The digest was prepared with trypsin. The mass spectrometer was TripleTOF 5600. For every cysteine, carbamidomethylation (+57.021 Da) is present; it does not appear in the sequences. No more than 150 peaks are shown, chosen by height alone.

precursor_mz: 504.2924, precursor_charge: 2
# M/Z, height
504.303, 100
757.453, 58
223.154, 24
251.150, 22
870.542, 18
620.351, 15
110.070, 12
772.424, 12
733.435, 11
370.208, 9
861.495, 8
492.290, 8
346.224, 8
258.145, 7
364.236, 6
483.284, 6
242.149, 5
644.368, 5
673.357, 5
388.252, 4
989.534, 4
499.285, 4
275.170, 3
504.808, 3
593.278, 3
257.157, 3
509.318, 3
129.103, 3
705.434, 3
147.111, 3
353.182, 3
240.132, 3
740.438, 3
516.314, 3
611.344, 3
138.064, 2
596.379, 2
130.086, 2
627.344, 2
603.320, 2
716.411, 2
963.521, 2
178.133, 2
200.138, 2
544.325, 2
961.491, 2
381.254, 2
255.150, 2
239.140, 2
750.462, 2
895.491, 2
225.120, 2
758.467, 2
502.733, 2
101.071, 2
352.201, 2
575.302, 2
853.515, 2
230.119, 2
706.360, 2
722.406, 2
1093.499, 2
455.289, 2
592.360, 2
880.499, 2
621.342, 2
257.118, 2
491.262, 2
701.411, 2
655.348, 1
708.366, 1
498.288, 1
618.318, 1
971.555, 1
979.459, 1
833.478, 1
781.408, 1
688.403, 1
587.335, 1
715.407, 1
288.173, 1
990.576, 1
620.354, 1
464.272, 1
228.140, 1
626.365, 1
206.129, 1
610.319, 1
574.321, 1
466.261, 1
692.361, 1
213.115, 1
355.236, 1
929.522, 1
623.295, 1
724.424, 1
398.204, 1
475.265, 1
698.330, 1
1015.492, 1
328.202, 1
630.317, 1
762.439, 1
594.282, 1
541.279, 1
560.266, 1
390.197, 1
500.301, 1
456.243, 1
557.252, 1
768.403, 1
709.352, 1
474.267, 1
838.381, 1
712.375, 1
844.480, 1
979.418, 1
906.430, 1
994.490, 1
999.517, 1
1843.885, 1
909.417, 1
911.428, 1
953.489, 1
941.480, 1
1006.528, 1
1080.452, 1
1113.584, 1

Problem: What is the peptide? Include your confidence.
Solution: HILQQLQK 90%

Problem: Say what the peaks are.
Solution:
prec^2: 504.30
y6: 757.45
a2: 223.15
b2: 251.15
y7: 870.54
b5: 620.35
imm. H: 110.07
b6: 733.44
internal-LQQ: 370.21
b7: 861.50
b4: 492.29
b3-H2O: 346.22
y2-NH3: 258.15
b3: 364.24
internal-LQ: 242.15
y5: 644.37
y3: 388.25
y4-NH3: 499.29
y2: 275.17
prec^2 M+1: 504.81
y1-H2O: 129.10
a6: 705.43
y1: 147.11
y6-NH3: 740.44
y4: 516.31
y1-NH3: 130.09
y5-NH3: 627.34
b5-NH3: 603.32
b6-NH3: 716.41
imm. Q: 101.07
y7-NH3: 853.52
a5: 592.36
internal-ILQ: 355.24
b4-NH3: 475.27
b7-NH3: 844.48

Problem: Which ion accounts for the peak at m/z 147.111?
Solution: The signal at m/z 147.111 corresponds to y1, namely the last residue (K), charge 1+.